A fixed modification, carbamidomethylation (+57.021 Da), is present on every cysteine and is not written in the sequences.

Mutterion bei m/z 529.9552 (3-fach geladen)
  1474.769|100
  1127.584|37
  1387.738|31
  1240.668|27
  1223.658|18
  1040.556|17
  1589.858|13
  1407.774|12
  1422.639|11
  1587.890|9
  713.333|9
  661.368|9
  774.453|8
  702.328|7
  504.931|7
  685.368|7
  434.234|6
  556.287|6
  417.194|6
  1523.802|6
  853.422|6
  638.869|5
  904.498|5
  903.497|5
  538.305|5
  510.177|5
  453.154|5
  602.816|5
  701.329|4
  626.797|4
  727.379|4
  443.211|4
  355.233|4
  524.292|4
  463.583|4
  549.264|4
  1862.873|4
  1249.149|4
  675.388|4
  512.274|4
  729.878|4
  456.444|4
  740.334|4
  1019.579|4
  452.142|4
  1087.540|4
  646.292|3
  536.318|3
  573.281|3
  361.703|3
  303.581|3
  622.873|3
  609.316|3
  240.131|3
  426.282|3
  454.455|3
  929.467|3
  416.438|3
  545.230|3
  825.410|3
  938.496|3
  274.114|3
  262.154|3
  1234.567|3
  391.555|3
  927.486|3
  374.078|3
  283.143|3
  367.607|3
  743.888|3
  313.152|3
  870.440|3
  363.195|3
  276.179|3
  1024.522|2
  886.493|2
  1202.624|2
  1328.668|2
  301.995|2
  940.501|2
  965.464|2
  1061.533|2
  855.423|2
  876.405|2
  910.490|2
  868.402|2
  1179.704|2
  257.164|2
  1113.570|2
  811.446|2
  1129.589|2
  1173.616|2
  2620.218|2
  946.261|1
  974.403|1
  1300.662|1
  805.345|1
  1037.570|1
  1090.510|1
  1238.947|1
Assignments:
* 355.233 = int(LLQ)
* 512.274 = y8-NH3^2+
* 661.368 = y5
* 685.368 = b6
* 774.453 = y6
* 903.497 = y7
* 904.498 = y7 13C
* 927.486 = b8
* 1040.556 = y8
* 1127.584 = y9
* 1240.668 = y10
* 1387.738 = y11
* 1474.769 = y12
Match: LSFISHELCLLQK
Conf.: almost certain
Other candidates: none
Elemental formula: C72H118N18O20S
Calculated monoisotopic mass: 1586.8490 Da
Taxon: Mus musculus
Observed mass: 1586.844 Da

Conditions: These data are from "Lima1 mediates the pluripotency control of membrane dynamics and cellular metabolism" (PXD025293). This sample is of Mus musculus origin. Sample details: treatment: proximity-dependent biotinylation of Lima1 interactors; extract: anti-biotin antibody enrichment of biotinylated peptides. For digestion, trypsin was used. Instrument for these spectra: timsTOF Pro. Note that fragments of known charge are reported as if singly charged.